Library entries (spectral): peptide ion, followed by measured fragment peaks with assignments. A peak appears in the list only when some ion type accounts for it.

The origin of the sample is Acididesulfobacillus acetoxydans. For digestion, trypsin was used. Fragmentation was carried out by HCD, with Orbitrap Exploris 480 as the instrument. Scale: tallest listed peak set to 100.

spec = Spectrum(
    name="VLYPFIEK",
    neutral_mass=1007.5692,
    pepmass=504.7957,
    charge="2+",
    mass=[102.055, 120.082, 129.103, 136.076, 147.113, 185.166, 213.161, 217.136, 233.130, 243.136, 245.130, 258.146, 261.126, 261.162, 276.157, 317.186, 358.215, 389.242, 398.718, 408.195, 487.258, 521.276, 536.311, 615.353, 633.364, 778.415, 796.429, 909.510],
    intensity=[2, 9, 9, 55, 8, 92, 50, 7, 3, 3, 23, 6, 4, 2, 10, 16, 13, 17, 10, 15, 15, 12, 15, 3, 100, 11, 98, 18],
    assignment=["imm. E", "imm. F", "y1-H2O", "imm. Y", "y1", "a2", "b2", "internal PF-CO", "internal YP-CO", "internal IE", "internal PF", "y2-H2O", "internal YP", "internal FI", "y2", "y5(2+)", "b3-H2O", "y3", "y6(2+)", "internal YPF", "internal PFIE", "internal LYPF", "y4", "y5-H2O", "y5", "y6-H2O", "y6", "y7"]
)
Certainty: 99%

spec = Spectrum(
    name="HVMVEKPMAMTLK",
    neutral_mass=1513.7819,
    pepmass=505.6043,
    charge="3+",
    mass=[102.056, 104.053, 110.072, 129.103, 130.087, 147.114, 209.141, 234.124, 237.136, 350.166, 368.178, 396.215, 467.245, 488.261, 492.293, 563.326, 596.288, 694.369, 791.418],
    intensity=[11, 8, 51, 100, 25, 34, 34, 16, 38, 10, 9, 29, 20, 23, 10, 13, 20, 16, 41],
    assignment=["imm. E", "imm. M", "imm. H", "y1-H2O", "y1-NH3", "y1", "a2", "b4(2+)", "b2", "b3-H2O", "b3", "y7(2+)", "b4", "internal MVEK", "y4", "y5", "b5", "y6", "y7"]
)
Certainty: 99%

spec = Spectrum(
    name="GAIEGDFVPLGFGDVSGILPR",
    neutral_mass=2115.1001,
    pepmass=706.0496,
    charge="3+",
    mass=[120.081, 157.135, 175.119, 183.150, 185.130, 187.072, 205.098, 211.144, 242.152, 268.169, 272.172, 320.126, 385.257, 555.362, 587.288, 642.398, 664.372, 741.472, 789.383, 856.499, 913.516, 1060.568, 1117.606, 1327.734],
    intensity=[48, 10, 12, 22, 8, 8, 9, 8, 14, 10, 18, 13, 20, 35, 22, 100, 41, 26, 28, 17, 45, 15, 37, 24],
    assignment=["imm. F", "internal AI-CO", "y1", "internal PL-CO", "internal AI", "internal EG", "internal GF", "internal PL", "b3", "internal PLG", "y2", "internal GDF", "y3", "y5", "internal PLGFGD", "y6", "y13(2+)", "y7", "b8", "y8", "y9", "y10", "y11", "y13"]
)
Certainty: 99%

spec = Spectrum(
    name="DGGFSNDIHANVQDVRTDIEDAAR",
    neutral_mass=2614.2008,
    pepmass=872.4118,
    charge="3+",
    mass=[120.081, 143.082, 175.120, 230.078, 317.194, 349.151, 377.149, 432.222, 464.180, 573.302, 674.351, 693.252, 694.845, 744.377, 796.053, 796.393, 801.402, 815.064, 815.402, 836.921, 866.415, 866.742, 905.453, 943.393, 961.993, 971.439, 1014.430, 1019.507, 1076.529, 1111.522, 1120.048, 1150.017, 1150.521, 1470.640],
    intensity=[21, 8, 11, 13, 25, 10, 7, 5, 8, 100, 11, 12, 8, 6, 5, 10, 19, 5, 11, 49, 15, 50, 72, 9, 25, 5, 5, 16, 15, 5, 28, 7, 11, 14],
    assignment=["imm. F", "internal AA", "y1", "b3", "y3", "a4", "b4", "y4", "b5", "y10(2+)", "y6", "b7", "y12(2+)", "y13(2+)", "y21(3+)", "y21(3+) isotope", "y14(2+)", "y22(3+)", "y22(3+) isotope", "y15(2+)", "prec-H2O(3+)", "prec-NH3(3+)", "y16(2+)", "b9", "y17(2+)", "b18(2+)", "b10", "y18(2+)", "y19(2+)", "y20-NH3(2+)", "y20(2+)", "b21(2+)", "b21(2+) isotope", "b14"]
)
Certainty: 99%

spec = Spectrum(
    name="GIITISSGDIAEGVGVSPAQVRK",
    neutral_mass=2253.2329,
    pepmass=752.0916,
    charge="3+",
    mass=[101.072, 129.103, 143.119, 147.114, 171.114, 367.237, 385.246, 698.432, 785.476, 835.454, 835.951, 878.968, 935.502, 941.548, 986.036, 1097.649, 1226.674, 1297.725],
    intensity=[19, 100, 41, 19, 26, 40, 20, 27, 36, 17, 21, 75, 42, 56, 47, 38, 22, 32],
    assignment=["imm. Q", "y1-H2O", "a2", "y1", "b2", "b4-H2O", "b4", "y6", "y7", "y17(2+)", "y17(2+) isotope", "y18(2+)", "y19(2+)", "y9", "y20(2+)", "y11", "y12", "y13"]
)
Certainty: 99%